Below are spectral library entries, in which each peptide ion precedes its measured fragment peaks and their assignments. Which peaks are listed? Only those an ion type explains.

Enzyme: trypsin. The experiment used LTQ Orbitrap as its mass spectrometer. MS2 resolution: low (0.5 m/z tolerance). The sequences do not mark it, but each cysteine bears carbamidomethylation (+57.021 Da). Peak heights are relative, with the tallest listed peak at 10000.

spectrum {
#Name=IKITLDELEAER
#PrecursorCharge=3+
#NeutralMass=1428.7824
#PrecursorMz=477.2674
175.1;667 (y1+),
242.0;540 (b2+),
304.1;1318 (y2+),
309.1;1368 (y5++),
342.9;577 (b6++),
375.2;6357 (y3+),
376.2;1453 (y3+ isotope),
407.3;1080 (b7++),
431.3;1156 (y7++),
454.8;1595 (b8-H2O++),
463.6;2737 (b8++),
486.2;878 (y4-H2O+),
504.2;10000 (y4+),
505.2;2551 (y4+ isotope),
528.3;3601 (b9++),
563.7;472 (b10++),
569.2;682 (b5+),
585.8;497 (y10-H2O++),
594.9;1556 (y10++),
617.3;1516 (y5+),
618.3;513 (y5+ isotope),
659.0;551 (y11++),
684.4;642 (b6+),
746.2;464 (y6+),
813.2;2271 (b7+),
814.3;1139 (b7+ isotope)
}
Assignment confidence: 0.99

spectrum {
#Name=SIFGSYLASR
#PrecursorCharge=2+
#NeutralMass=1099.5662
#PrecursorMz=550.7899
173.1;1588 (a2+),
200.9;1766 (b2+),
262.2;1653 (y2+),
333.2;1520 (y3+),
348.2;557 (b3+),
446.4;1458 (y4+),
450.9;7202 (y8++),
474.2;398 (b5-H2O+),
492.2;592 (b5+),
542.0;1874 (precursor-H2O++),
609.4;1036 (y5+),
610.5;459 (y5+ isotope),
637.2;567 (b6-H2O+),
655.2;923 (b6+),
696.4;1055 (y6+),
697.5;408 (y6+ isotope),
750.3;700 (b7-H2O+),
753.5;2883 (y7+),
754.6;1025 (y7+ isotope),
821.3;1190 (b8-H2O+),
839.4;1193 (b8+),
840.4;479 (b8+ isotope),
882.5;698 (y8-H2O+),
900.6;10000 (y8+),
901.6;4419 (y8+ isotope)
}
Assignment confidence: 0.99

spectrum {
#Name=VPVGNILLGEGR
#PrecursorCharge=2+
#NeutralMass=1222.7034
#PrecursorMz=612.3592
232.0;1311 (y2+),
418.2;3411 (y4+),
419.2;658 (y4+ isotope),
531.2;2096 (y5+),
552.2;981 (a6+),
563.0;10000 (y11++),
580.2;1343 (b6+),
644.3;2893 (y6+),
645.3;1260 (y6+ isotope),
740.3;2981 (y7-NH3+),
741.3;1257 (y7-NH3+ isotope),
757.5;929 (y7+),
789.3;637 (b8-NH3+),
806.3;729 (b8+),
871.4;640 (y8+),
928.4;2469 (y9+),
929.5;1088 (y9+ isotope),
1027.4;1818 (y10+),
1028.5;1047 (y10+ isotope)
}
Assignment confidence: 0.99